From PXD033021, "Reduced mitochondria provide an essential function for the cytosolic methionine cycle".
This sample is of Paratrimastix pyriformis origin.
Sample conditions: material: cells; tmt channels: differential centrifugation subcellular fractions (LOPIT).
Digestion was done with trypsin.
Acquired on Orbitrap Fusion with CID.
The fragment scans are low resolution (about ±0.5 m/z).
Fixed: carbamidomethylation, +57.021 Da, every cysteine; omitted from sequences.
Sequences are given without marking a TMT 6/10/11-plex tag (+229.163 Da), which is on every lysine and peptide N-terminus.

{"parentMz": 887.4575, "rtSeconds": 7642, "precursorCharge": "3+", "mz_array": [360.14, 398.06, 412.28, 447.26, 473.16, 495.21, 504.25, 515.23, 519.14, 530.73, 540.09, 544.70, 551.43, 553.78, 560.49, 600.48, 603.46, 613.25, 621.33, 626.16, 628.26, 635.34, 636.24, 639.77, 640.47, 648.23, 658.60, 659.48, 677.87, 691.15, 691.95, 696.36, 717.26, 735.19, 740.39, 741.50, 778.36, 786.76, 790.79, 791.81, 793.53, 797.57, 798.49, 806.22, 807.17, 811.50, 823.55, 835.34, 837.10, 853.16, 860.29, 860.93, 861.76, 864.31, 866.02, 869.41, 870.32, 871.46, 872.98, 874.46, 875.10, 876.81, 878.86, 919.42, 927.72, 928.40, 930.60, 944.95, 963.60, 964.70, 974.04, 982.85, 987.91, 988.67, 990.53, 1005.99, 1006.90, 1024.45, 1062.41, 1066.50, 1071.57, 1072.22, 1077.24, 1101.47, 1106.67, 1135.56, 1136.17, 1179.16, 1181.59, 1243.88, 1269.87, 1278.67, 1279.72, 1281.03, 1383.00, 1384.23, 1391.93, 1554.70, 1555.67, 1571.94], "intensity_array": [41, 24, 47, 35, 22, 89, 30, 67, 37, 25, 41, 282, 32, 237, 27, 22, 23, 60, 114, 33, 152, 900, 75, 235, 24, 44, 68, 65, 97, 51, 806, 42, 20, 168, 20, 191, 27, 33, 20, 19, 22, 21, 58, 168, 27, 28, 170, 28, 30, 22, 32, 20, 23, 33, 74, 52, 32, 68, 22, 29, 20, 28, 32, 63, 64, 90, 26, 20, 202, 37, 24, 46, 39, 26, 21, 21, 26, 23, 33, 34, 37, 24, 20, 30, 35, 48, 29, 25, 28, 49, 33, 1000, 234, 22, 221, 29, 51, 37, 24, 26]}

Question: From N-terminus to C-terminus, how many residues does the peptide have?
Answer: Residues: 21.

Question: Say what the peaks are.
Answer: 553.78: b8(2+) | 613.25: b3 | 635.34: b9(2+) | 639.77: y11(2+) | 648.23: y5 | 691.95: b10(2+) | 696.36: y12(2+) | 735.19: y6 | 806.22: y7 | 807.17: y7 isotope | 823.55: b5 | 928.40: b14(2+) | 963.60: b15(2+) | 1066.50: y9 | 1106.67: b8 | 1181.59: y10 | 1243.88: b20(2+) | 1269.87: b9 | 1278.67: y11 | 1279.72: y11 isotope | 1383.00: b10 | 1554.70: y13 | 1555.67: y13 isotope

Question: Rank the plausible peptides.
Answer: HM(ox)VPLPSVYIPDFIASEQSER [very strong]

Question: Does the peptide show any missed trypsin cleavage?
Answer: No site was missed.